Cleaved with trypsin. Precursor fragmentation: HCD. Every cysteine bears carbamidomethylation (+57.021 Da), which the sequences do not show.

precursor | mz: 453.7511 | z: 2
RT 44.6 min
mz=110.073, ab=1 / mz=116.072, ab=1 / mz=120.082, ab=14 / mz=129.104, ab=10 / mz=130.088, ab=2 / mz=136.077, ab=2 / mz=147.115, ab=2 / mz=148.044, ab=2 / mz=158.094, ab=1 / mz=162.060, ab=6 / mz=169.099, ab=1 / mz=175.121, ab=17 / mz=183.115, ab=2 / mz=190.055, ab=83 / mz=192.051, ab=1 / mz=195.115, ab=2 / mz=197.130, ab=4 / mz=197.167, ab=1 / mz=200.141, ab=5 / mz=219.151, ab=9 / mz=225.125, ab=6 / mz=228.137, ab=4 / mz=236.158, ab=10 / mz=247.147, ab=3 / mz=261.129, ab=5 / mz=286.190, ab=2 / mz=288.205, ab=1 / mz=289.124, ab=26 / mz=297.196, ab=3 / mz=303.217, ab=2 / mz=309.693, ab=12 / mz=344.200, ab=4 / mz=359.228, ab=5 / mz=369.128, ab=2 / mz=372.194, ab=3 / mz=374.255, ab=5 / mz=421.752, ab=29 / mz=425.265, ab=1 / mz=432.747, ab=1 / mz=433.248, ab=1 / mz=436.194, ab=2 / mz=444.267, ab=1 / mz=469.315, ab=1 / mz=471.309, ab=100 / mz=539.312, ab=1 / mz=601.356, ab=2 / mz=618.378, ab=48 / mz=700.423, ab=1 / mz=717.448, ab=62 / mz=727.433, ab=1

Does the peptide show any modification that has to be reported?
Yes, namely acetylation on the N-terminus and oxidation on M1.

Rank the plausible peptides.
[Acetyl]-M[Oxidation]VFPAKR, 99%

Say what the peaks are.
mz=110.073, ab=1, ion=none / mz=116.072, ab=1, ion=none / mz=120.082, ab=14, ion=F immonium / mz=129.104, ab=10, ion=none / mz=130.088, ab=2, ion=none / mz=136.077, ab=2, ion=none / mz=147.115, ab=2, ion=none / mz=148.044, ab=2, ion=none / mz=158.094, ab=1, ion=y1-NH3 / mz=162.060, ab=6, ion=a1 / mz=169.099, ab=1, ion=internal-PA / mz=175.121, ab=17, ion=y1 / mz=183.115, ab=2, ion=none / mz=190.055, ab=83, ion=b1 / mz=192.051, ab=1, ion=none / mz=195.115, ab=2, ion=none / mz=197.130, ab=4, ion=none / mz=197.167, ab=1, ion=none / mz=200.141, ab=5, ion=internal-AK / mz=219.151, ab=9, ion=internal-VF-CO / mz=225.125, ab=6, ion=b2-CH4SO / mz=228.137, ab=4, ion=none / mz=236.158, ab=10, ion=y4(2+) / mz=247.147, ab=3, ion=internal-VF / mz=261.129, ab=5, ion=a2 / mz=286.190, ab=2, ion=y2-NH3 / mz=288.205, ab=1, ion=none / mz=289.124, ab=26, ion=b2 / mz=297.196, ab=3, ion=internal-PAK / mz=303.217, ab=2, ion=y2 / mz=309.693, ab=12, ion=y5(2+) / mz=344.200, ab=4, ion=internal-VFP / mz=359.228, ab=5, ion=y6(2+) / mz=369.128, ab=2, ion=none / mz=372.194, ab=3, ion=b3-CH4SO / mz=374.255, ab=5, ion=y3 / mz=421.752, ab=29, ion=precursor-CH4SO(2+) / mz=425.265, ab=1, ion=none / mz=432.747, ab=1, ion=none / mz=433.248, ab=1, ion=none / mz=436.194, ab=2, ion=b3 / mz=444.267, ab=1, ion=internal-FPAK / mz=469.315, ab=1, ion=none / mz=471.309, ab=100, ion=y4 / mz=539.312, ab=1, ion=none / mz=601.356, ab=2, ion=y5-NH3 / mz=618.378, ab=48, ion=y5 / mz=700.423, ab=1, ion=y6-NH3 / mz=717.448, ab=62, ion=y6 / mz=727.433, ab=1, ion=none

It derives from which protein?
L-aminoadipate-semialdehyde dehydrogenase-phosphopantetheinyl transferase (AASDHPPT, Q9NRN7), residues 1 to 7.

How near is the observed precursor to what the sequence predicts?
The m/z should be 453.7469 in theory, so the error is +9.2 ppm.

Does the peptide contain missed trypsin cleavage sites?
No cut occurred after K6, so the count is 1.